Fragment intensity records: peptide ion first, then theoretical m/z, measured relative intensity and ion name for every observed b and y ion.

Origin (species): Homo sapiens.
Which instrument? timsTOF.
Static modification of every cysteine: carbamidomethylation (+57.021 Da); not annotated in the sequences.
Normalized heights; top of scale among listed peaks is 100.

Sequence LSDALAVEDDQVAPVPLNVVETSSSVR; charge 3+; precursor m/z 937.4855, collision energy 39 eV
387.187 60 b4+
448.251 7 y4+
482.259 35 y9++
500.271 72 b5+
539.280 72 y10++
571.309 54 b6+
595.822 66 y11++
636.331 36 y6+
644.349 100 y12++
670.377 63 b7+
742.409 40 y14++
765.374 51 y7+
777.928 36 y15++
799.420 66 b8+
864.442 44 y8+
963.511 28 y9+
1029.474 25 b10+
1077.553 30 y10+
1157.532 14 b11+
1256.600 7 b12+
1287.690 52 y12+
1327.638 13 b13+

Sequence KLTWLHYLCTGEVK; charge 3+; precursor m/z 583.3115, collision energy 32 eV
343.234 41 b3+
390.232 81 b6++
529.313 41 b4+
533.293 43 y5+
553.769 22 y9++
610.311 79 y10++
642.397 55 b5+
658.845 78 b10++
687.355 66 b11++
693.324 100 y6+
703.350 30 y11++
753.874 41 y12++
779.456 31 b6+
806.408 37 y7+
810.416 64 y13++
969.471 80 y8+
1106.530 36 y9+
1219.614 16 y10+

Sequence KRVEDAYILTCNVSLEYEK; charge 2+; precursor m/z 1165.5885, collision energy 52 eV
439.219 94 y3+
568.261 100 y4+
681.345 84 y5+
1088.610 99 b9+
1141.519 87 y9+
1189.658 94 b10+

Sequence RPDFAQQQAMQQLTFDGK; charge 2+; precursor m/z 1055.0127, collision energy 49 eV
254.161 67 b2+
369.188 62 b3+
466.230 76 y4+
567.277 49 y5+
680.361 76 y6+
715.352 100 b6+
843.411 33 b7+
936.479 42 y8+
971.469 16 b8+

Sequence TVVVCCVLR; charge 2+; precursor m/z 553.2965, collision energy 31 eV
300.192 100 b3+
547.302 59 y4+
559.291 84 b5+
707.333 92 y5+
806.401 76 y6+
905.470 87 y7+

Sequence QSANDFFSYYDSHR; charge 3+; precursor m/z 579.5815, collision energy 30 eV
339.154 30 y5++
399.210 21 y3+
401.178 29 b4+
514.237 24 y4+
516.205 100 b5+
537.736 68 y8++
663.273 32 b6+
677.300 78 y5+
761.323 47 y12++
840.363 9 y6+
897.374 18 b8+
927.396 29 y7+
1074.464 23 y8+

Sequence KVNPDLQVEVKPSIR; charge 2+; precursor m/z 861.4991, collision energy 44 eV
342.214 74 b3+
472.288 91 y4+
554.293 55 b5+
600.383 47 y5+
699.451 100 y6+
795.436 44 b7+
828.494 81 y7+
927.562 83 y8+
1168.705 28 y10+
1380.785 32 y12+

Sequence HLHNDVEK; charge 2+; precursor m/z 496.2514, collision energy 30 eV
251.150 70 b2+
375.224 67 y3+
388.209 62 b3+
490.251 62 y4+
502.252 75 b4+
604.294 43 y5+
617.279 100 b5+
716.347 50 b6+
741.353 55 y6+
845.390 56 b7+
854.437 48 y7+

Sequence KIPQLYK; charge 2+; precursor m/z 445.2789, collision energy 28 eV
310.176 21 y2+
423.260 21 y3+
467.298 13 b4+
551.319 9 y4+
580.382 21 b5+
648.372 100 y5+
743.445 10 b6+
761.456 13 y6+